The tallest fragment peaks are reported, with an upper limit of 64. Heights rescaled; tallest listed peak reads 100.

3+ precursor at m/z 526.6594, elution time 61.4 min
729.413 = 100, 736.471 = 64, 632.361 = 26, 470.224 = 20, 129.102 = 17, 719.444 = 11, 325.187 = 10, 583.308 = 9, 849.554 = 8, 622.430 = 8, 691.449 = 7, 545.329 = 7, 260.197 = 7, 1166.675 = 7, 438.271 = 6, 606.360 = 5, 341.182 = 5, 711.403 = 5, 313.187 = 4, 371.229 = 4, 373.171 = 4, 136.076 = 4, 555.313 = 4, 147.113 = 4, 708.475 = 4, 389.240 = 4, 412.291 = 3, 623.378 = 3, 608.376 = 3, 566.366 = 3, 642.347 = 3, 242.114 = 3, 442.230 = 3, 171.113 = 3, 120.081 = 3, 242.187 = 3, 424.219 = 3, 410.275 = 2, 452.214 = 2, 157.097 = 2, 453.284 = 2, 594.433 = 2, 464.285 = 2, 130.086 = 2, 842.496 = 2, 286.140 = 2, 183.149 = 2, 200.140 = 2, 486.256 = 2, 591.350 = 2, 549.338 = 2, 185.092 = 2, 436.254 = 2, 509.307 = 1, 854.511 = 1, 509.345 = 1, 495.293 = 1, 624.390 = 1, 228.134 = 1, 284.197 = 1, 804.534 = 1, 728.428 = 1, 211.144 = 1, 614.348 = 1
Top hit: IGLKPINIPSGVEIK
Match confidence: 99%
Mods: none; Monoisotopic mass: 1576.9552 Da; Mass error: +0.7 ppm; Matched intensity: 85%; Measured neutral mass: 1576.956 Da
Peaks accounted for:
m/z 147.113: y1
m/z 260.197: y2
m/z 389.240: y3
m/z 545.329: y5
m/z 632.361: y6
m/z 729.413: y7
m/z 842.496: y8
m/z 1166.675: y11
m/z 171.113: b2
m/z 284.197: b3
m/z 412.291: b4
m/z 509.345: b5
m/z 622.430: b6
m/z 736.471: b7
m/z 849.554: b8
m/z 129.102: y1-H2O
m/z 130.086: y1-NH3
m/z 242.187: y2-H2O
m/z 371.229: y3-H2O
m/z 614.348: y6-H2O
m/z 711.403: y7-H2O
m/z 719.444: b7-NH3
m/z 594.433: a6
m/z 708.475: a7
m/z 157.097: int. GV
m/z 183.149: int. PI-CO
m/z 185.092: int. PS
m/z 200.140: int. IN-CO
m/z 211.144: int. PI
m/z 228.134: int. IN
m/z 242.114: int. PSG
m/z 286.140: int. GVE
m/z 325.187: int. PIN
m/z 341.182: int. PSGV
m/z 373.171: int. SGVE
m/z 438.271: int. PINI
m/z 453.284: int. KPIN
m/z 470.224: int. PSGVE
m/z 583.308: int. PSGVEI

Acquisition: Protease used: trypsin. Acquisition instrument: Orbitrap Exploris 480.